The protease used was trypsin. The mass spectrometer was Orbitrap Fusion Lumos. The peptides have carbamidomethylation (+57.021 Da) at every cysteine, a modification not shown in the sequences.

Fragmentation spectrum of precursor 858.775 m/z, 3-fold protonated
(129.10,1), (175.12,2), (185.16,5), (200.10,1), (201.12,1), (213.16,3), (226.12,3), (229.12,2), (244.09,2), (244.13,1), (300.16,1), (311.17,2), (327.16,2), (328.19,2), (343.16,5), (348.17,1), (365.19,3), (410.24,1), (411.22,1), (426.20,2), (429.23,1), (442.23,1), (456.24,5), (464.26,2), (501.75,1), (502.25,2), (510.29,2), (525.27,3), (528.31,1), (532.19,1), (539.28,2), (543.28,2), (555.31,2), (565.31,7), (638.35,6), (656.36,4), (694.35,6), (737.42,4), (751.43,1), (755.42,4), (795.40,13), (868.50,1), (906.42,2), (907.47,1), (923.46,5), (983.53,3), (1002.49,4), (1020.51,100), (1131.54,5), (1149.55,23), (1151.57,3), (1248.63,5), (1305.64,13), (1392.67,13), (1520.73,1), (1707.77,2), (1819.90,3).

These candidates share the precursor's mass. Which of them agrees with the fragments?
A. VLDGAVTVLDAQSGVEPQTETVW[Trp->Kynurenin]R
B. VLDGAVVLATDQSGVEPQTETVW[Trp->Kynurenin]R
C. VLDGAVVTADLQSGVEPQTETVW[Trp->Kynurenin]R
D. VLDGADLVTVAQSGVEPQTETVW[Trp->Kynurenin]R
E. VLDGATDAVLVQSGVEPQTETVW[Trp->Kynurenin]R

A; VLDGAVTVLDAQSGVEPQTETVW[Trp->Kynurenin]R. Matched ions (b and y): 22 for A, 17 for B, 19 for C, 17 for D and 16 for E.

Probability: 0.90
Marked peaks:
- y1, 175.12
- a2, 185.16
- internal AQ, 200.10
- internal VT, 201.12
- b2, 213.16
- internal PQ, 226.12
- internal LD, 229.12
- internal DGA, 244.09
- internal SGV, 244.13
- internal LDA, 300.16
- internal PQT, 327.16
- b3, 328.19
- internal DGAV, 343.16
- y2-NH3, 348.17
- y2, 365.19
- internal TVLD, 429.23
- b5, 456.24
- y3, 464.26
- y8-H2O^2+, 501.75
- y8-NH3^2+, 502.25
- b6, 555.31
- y4, 565.31
- b7-H2O, 638.35
- b7, 656.36
- y5, 694.35
- b8-H2O, 737.42
- b8, 755.42
- y6, 795.40
- b9, 868.50
- y7-NH3, 906.42
- y7, 923.46
- b10, 983.53
- y8-H2O, 1002.49
- y8, 1020.51
- y9-H2O, 1131.54
- y9, 1149.55
- y10, 1248.63
- y11, 1305.64
- y12, 1392.67
- y13, 1520.73
- y16, 1819.90